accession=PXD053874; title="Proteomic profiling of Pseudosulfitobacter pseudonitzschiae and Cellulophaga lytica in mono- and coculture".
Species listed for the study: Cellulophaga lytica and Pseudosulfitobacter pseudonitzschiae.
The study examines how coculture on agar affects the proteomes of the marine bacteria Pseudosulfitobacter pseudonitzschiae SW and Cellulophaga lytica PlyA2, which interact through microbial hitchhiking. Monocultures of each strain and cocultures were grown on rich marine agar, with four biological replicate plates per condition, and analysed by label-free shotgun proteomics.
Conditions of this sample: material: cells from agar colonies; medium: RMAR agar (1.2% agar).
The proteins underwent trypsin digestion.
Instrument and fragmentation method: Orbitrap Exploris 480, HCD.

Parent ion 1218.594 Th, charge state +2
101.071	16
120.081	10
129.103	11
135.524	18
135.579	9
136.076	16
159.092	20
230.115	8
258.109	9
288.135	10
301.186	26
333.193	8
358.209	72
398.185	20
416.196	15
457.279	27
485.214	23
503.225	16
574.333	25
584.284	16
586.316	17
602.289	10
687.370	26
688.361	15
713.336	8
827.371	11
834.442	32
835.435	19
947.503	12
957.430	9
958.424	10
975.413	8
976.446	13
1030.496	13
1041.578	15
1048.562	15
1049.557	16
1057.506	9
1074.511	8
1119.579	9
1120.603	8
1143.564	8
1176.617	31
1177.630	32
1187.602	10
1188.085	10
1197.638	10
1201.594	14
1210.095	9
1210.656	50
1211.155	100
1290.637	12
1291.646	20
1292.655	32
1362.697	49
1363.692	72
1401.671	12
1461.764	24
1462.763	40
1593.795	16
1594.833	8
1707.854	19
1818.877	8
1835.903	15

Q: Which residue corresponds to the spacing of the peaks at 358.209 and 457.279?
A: Gap 99.070: valine (V), residue mass 99.068.

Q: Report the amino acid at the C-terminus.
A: Lysine, symbol K.

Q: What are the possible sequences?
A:
1) WTQSVQNMVADGATLFTEVGPGK (high, 99%)

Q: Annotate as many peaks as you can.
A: immonium Q (101.071), immonium F (120.081), y1-H2O (129.103), immonium W (159.092), internal-TQ (230.115), b2 (288.135), y3 (301.186), y4 (358.209), b3-H2O (398.185), b3 (416.196), y5 (457.279), b4-H2O (485.214), b4 (503.225), b5-H2O (584.284), y6 (586.316), b5 (602.289), y7 (687.370), b6-NH3 (713.336), b7-NH3 (827.371), y8 (834.442), y9 (947.503), b8-H2O (957.430), b8-NH3 (958.424), y10 (1048.562), y10 M+1 (1049.557), b9 (1074.511), y12 (1176.617), y12 M+1 (1177.630), prec-NH3++ (1210.095), y13 (1291.646), y13 M+1 (1292.655), y14 (1362.697), y14 M+1 (1363.692), y15 (1461.764), y15 M+1 (1462.763)